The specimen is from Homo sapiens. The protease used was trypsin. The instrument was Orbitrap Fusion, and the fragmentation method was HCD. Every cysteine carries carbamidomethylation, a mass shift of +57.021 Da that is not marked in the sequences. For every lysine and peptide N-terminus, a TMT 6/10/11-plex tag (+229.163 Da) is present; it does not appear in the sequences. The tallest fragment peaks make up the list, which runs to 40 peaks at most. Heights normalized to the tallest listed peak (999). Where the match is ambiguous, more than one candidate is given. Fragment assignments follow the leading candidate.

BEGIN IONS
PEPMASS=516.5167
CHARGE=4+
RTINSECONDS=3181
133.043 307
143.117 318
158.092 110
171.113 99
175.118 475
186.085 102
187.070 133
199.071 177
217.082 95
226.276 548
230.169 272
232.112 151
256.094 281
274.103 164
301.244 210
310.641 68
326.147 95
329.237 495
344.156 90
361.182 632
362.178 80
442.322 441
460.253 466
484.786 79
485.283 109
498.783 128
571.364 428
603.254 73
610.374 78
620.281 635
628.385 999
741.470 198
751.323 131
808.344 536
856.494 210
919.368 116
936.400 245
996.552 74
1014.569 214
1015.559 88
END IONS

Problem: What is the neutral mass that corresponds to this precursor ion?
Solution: Applying (m/z − 1.00728) × 4 yields 2062.038 Da.

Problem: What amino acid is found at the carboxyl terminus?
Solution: R, arginine.

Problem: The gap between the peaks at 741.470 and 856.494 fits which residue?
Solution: The gap is 115.024, which matches aspartate (D), residue mass 115.027.

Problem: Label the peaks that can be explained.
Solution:
| m/z | ion |
|---|---|
| 175.118 | y1 |
| 361.182 | y3 |
| 460.253 | y4 |
| 620.281 | y5 |
| 310.641 | y5++ |
| 751.323 | y6 |
| 808.344 | y7 |
| 936.400 | y8 |
| 329.237 | b1 |
| 442.322 | b2 |
| 571.364 | b3 |
| 628.385 | b4 |
| 741.470 | b5 |
| 856.494 | b6 |
| 1014.569 | b8 |
| 158.092 | y1-NH3 |
| 344.156 | y3-NH3 |
| 603.254 | y5-NH3 |
| 919.368 | y8-NH3 |
| 610.374 | b4-H2O |
| 996.552 | b8-H2O |
| 301.244 | a1 |
| 143.117 | internal GL-CO |
| 171.113 | internal GL |
| 186.085 | internal QG |
| 187.070 | internal EG |
| 199.071 | internal DT-H2O |
| 217.082 | internal DT |
| 256.094 | internal DTG-H2O |
| 274.103 | internal DTG |
| 133.043 | imm C(cam) |
| 230.169 | whole tag |

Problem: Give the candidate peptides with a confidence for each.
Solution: {"VIEGLDTGLQGMCVGER": "very high"}

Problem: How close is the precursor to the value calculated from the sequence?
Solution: Expected m/z 516.5170; deviation -0.6 ppm.